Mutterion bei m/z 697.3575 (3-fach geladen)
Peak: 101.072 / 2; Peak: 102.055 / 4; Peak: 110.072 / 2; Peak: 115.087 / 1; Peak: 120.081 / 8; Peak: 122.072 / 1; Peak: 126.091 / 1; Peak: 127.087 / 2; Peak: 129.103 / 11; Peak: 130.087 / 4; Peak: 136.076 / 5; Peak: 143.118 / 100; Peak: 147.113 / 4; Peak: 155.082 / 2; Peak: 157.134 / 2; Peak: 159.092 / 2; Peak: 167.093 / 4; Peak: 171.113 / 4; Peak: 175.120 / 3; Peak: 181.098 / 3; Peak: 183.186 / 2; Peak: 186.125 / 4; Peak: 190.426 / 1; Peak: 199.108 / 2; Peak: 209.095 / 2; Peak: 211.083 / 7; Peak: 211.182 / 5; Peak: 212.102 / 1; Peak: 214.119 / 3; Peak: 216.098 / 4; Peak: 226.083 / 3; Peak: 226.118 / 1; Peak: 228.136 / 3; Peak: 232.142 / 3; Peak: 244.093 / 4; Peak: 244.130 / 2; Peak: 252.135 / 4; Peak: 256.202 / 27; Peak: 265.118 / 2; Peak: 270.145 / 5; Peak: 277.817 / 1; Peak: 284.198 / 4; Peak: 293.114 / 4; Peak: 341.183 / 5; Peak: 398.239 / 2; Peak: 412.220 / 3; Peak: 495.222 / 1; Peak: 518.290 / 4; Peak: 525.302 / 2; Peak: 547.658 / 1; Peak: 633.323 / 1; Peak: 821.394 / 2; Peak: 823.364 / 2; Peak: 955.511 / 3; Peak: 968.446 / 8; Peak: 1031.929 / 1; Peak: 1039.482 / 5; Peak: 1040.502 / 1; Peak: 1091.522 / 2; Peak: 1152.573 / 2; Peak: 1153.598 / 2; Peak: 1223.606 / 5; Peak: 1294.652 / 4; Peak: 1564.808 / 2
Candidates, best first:
- (cam)-IINEPTAAALAFGMDKNEK | 90%
PTMs: carbamidomethylation on the N-terminus; Elemental formula: C91H148N24O30S; Precursor mass error: -0.3 ppm; Share of listed intensity explained: 76%; Cleavages seen: 12 of 18; From protein: Chaperone protein DnaK (dnaK, Q0K757); Taxon: Cupriavidus necator; Precursor neutral mass: 2089.051 Da; Stretches of unproven order: E4-A7, G13-M14, K16-E18
Peak annotations: 102.055 is imm E, 120.081 is imm F, 129.103 is y_1-H2O, 130.087 is y_1-NH3, 143.118 is a_1, 147.113 is y_1, 171.113 is b_1, 181.098 is internal PT-H2O, 199.108 is internal PT, 214.119 is internal AAA, 216.098 is internal NE-CO, 226.083 is internal NE-H2O, 228.136 is internal IN, 244.093 is internal NE, 244.130 is internal DK, 252.135 is internal PTA-H2O, 256.202 is a_2, 270.145 is internal PTA, 284.198 is b_2, 341.183 is internal PTAA, 398.239 is b_3, 412.220 is internal PTAAA, 518.290 is y_4, 525.302 is internal PTAAAL, 633.323 is y_5, 821.394 is y_7, 968.446 is y_8, 1039.482 is y_9, 1152.573 is y_10, 1223.606 is y_11, 1294.652 is y_12

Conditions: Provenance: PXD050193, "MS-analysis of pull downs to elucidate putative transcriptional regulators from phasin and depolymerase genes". The sample under study is from Cupriavidus necator H16. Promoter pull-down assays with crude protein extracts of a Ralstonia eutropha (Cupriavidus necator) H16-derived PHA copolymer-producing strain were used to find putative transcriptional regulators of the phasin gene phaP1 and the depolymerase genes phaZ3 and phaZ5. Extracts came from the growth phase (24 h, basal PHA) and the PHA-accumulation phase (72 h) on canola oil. Sample details: strain: Re2058/pCB113 (derived from H16); material: promoter pull-down eluate from crude protein extract; medium: mineral salts medium with canola oil and urea; treatment: promoter DNA pull-down. The digestion used trypsin. Recorded on Q Exactive HF. These are deconvoluted peaks, so an ion of higher charge, the precursor included, can appear at its 1+ m/z.